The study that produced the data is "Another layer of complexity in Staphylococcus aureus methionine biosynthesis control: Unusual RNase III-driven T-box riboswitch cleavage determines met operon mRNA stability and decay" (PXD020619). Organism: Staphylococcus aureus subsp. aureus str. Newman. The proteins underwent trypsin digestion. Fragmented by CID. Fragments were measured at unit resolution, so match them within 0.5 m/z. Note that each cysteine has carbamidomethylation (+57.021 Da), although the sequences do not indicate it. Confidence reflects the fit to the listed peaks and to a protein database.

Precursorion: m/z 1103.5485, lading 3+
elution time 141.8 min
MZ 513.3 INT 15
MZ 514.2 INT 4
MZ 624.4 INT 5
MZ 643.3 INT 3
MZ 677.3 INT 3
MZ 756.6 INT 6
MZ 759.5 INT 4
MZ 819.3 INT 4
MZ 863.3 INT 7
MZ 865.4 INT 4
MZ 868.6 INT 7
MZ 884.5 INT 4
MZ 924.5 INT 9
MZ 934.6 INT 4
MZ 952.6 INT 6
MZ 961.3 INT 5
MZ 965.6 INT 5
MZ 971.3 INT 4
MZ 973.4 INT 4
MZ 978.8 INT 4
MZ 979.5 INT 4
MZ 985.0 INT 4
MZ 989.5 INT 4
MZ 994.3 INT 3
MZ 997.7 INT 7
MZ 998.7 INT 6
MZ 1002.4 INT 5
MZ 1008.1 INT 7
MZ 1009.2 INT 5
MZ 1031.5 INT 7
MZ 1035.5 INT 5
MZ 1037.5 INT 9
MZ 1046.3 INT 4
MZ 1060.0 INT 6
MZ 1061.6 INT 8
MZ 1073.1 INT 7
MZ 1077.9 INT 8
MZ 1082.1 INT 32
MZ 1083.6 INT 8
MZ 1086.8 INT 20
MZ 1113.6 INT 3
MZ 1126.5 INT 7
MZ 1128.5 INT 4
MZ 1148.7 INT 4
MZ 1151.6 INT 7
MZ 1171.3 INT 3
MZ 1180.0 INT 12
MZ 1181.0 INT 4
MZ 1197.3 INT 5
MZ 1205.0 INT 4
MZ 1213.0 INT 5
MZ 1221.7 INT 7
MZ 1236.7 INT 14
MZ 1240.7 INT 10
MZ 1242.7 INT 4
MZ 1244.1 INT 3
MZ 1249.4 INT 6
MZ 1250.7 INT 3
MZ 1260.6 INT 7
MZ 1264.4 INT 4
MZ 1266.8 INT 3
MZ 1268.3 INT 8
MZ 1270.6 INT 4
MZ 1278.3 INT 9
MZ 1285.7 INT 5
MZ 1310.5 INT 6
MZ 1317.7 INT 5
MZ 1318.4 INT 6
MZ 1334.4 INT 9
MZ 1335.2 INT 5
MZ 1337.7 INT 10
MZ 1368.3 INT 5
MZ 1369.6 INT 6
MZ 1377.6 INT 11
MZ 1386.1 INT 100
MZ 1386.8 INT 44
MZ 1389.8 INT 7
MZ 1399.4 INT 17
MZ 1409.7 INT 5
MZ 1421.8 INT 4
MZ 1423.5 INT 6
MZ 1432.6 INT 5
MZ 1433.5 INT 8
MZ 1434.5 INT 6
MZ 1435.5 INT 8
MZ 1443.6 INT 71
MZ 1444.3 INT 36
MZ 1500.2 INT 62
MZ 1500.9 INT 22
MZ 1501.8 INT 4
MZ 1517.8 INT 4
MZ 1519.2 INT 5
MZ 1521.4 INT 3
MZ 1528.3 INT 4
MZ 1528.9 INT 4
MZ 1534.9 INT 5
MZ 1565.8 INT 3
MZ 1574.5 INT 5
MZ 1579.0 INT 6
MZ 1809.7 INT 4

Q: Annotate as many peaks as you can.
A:
ion	m/z
y4	513.3
y7 +LIE	868.6
y8 +E	997.7
y10 +NE	1240.7
y11 +E	1369.6
y18^2	1086.8
y20^2 +GE	1180.0
y24^2	1386.1
y24^3	924.5
y25^2 +D	1443.6
y26^2 +I	1500.2
b14	1500.9
b23^2	1334.4
y5-18	624.4
y4 M+1	514.2
y8 M+1	998.7
b14 M+1	1501.8

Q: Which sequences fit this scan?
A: {"YFIDPTTLGEGGLK[Label:13C(6)15N(2)]EYFENEELIEPFNK[Label:13C(6)15N(2)]": "99%"}

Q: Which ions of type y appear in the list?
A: y4, y7, y8, y10, y11, y18, y20, y24, y25 and y26.

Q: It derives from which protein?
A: DNA-directed RNA polymerase subunit beta' (rpoC, P60284), residues 594 to 621.